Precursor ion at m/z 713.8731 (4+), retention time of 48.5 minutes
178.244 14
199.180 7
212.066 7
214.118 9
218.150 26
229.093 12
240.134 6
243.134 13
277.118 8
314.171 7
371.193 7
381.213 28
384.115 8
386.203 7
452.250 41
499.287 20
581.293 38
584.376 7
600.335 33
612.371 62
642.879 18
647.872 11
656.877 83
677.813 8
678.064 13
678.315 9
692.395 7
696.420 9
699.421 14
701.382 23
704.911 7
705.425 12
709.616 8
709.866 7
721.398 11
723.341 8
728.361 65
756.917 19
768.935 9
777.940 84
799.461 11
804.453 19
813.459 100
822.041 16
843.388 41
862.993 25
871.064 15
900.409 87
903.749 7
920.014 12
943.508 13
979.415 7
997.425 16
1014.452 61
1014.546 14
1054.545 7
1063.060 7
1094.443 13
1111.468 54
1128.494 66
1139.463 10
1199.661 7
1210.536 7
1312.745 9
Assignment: KQEIIKTTEQLIEAVNNGDFEAYAK (prob. 0.99)
Formula: C126H202N32O43
Intensity explained: 79%
Backbone bonds with an ion: 16 of 24
Protein: Calcium/calmodulin-dependent protein kinase type II subunit beta (CAMK2B, Q13554)
Neutral mass: 2851.463 Da
Order taken from the database: K1-E3, K6-Q10, I12-E13, A24-K25
Fragment assignments:
218.150: y2
381.213: y3
452.250: y4
581.293: y5
728.361: y6
843.388: y7
900.409: y8
1014.452: y9
1128.494: y10
386.203: b3
499.287: b4
612.371: b5
1199.661: b10
600.335: b10++
1312.745: b11
656.877: b11++
777.940: b13++
813.459: b14++
862.993: b15++
920.014: b16++
1063.060: b19++
997.425: y9-NH3
1111.468: y10-NH3
1210.536: y11-NH3
240.134: b2-NH3
647.872: b11-H2O++
704.911: b12-NH3++
768.935: b13-H2O++
804.453: b14-H2O++
1054.545: b19-NH3++
584.376: a5
709.616: precursor-NH3++++
214.118: VN internal
229.093: NN internal
243.134: EI internal
277.118: FE internal
314.171: IEA internal
371.193: QEI internal
709.866: precursor-NH3++++ isotope

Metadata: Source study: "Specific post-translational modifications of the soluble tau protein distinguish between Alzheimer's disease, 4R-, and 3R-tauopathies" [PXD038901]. Organism(s): Homo sapiens. Experimental condition: material: post mortem brain cortex. Cleaved with trypsin. Tandem mass spectra were obtained on Orbitrap Fusion Lumos by means of HCD fragmentation.